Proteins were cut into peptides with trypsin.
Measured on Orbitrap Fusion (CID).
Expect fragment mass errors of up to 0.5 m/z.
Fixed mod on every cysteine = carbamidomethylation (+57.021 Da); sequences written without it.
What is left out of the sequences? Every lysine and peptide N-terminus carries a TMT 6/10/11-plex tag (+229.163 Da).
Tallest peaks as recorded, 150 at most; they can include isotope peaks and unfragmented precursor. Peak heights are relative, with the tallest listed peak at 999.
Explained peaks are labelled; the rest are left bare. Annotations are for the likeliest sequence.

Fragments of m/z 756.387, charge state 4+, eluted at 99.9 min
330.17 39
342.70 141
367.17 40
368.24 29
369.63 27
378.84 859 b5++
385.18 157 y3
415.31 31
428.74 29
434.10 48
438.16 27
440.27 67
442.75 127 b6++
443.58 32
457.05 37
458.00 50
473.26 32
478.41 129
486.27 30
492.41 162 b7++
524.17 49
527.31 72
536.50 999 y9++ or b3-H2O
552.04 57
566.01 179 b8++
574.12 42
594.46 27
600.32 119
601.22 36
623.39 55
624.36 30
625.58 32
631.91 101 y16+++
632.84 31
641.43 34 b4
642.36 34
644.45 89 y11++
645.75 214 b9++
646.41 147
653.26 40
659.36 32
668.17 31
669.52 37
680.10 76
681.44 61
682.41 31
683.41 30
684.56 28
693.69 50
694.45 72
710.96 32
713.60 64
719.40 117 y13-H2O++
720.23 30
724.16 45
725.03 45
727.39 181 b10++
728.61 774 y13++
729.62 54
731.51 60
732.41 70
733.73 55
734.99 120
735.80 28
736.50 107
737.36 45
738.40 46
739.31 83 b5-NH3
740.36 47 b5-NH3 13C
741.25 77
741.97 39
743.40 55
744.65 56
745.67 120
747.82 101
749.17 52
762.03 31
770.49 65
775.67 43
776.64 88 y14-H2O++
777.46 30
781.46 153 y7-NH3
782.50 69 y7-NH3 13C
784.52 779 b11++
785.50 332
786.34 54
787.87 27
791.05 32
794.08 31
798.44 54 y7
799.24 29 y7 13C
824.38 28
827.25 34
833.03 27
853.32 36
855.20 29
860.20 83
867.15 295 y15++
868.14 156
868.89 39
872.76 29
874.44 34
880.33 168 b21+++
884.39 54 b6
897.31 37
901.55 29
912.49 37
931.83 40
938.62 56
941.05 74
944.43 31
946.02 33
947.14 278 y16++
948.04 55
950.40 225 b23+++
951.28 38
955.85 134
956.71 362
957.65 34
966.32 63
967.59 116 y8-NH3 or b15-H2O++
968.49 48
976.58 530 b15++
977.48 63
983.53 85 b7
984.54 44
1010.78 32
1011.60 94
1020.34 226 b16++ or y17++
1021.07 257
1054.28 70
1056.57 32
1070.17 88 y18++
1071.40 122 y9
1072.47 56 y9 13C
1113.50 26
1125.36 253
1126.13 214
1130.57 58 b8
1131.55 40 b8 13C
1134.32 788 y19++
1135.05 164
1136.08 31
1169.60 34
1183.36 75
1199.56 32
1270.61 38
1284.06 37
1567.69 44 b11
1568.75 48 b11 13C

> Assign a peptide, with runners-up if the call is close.
ARPSDQVFCYNPATDSWSAVRPLR
Est. probability: 99%

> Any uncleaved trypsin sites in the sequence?
Missed sites: 0.

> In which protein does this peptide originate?
Kelch repeat and BTB domain-containing protein 11 (KBTBD11, O94819), residues 376 to 399.